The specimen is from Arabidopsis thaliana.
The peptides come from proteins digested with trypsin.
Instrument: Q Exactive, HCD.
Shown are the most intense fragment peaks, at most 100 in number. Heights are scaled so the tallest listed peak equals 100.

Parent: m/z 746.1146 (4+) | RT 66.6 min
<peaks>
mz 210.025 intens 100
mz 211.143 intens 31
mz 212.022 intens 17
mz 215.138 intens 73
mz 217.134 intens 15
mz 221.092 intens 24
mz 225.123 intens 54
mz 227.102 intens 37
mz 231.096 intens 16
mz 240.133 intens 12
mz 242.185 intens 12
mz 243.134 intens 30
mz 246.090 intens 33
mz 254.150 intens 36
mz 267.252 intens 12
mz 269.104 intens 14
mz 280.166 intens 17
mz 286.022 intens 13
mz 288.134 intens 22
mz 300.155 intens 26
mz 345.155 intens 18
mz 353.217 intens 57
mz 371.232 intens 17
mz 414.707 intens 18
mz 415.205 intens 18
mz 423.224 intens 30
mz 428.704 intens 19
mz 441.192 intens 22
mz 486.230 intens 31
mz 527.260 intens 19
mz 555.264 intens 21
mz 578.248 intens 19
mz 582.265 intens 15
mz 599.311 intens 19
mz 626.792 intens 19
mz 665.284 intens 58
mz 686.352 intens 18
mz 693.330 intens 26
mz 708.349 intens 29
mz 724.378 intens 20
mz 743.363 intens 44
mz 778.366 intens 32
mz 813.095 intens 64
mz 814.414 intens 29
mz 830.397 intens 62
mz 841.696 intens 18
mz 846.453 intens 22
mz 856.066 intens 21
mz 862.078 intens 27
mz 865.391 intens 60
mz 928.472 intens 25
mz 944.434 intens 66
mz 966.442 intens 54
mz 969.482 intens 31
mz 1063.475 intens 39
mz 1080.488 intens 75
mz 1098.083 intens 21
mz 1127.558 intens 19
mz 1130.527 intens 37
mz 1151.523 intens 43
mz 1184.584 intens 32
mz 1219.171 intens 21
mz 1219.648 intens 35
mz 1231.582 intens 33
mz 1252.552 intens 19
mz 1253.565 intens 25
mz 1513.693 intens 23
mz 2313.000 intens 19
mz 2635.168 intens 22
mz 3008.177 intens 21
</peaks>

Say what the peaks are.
[(441.192, "y3 +YCR"), (578.248, "y4 +H"), (665.284, "y5 +S"), (778.366, "y6 +L"), (865.391, "y7 +S"), (966.442, "y8 +T"), (1080.488, "y9 +N"), (1151.523, "y10 +A"), (1252.552, "y11 +T"), (626.792, "y11²⁺"), (486.230, "y13³⁺ +GF"), (1513.693, "y14 +G"), (243.134, "b2 +EL"), (300.155, "b3 +G"), (1063.475, "y9-NH3"), (225.123, "b2-H2O"), (215.138, "a2"), (254.150, "GVP internal"), (1253.565, "y11 M+1")]

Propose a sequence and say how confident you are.
* ELGVPIVMHDYLTGGFTANTSLSHYCR, probability 99%

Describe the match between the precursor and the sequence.
The calculated m/z is 746.1126, so the error is +2.7 ppm.

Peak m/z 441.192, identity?
The ion y3 accounts for m/z 441.192: the last 3 residues (YCR), charge 1+.

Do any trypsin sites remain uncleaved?
None present.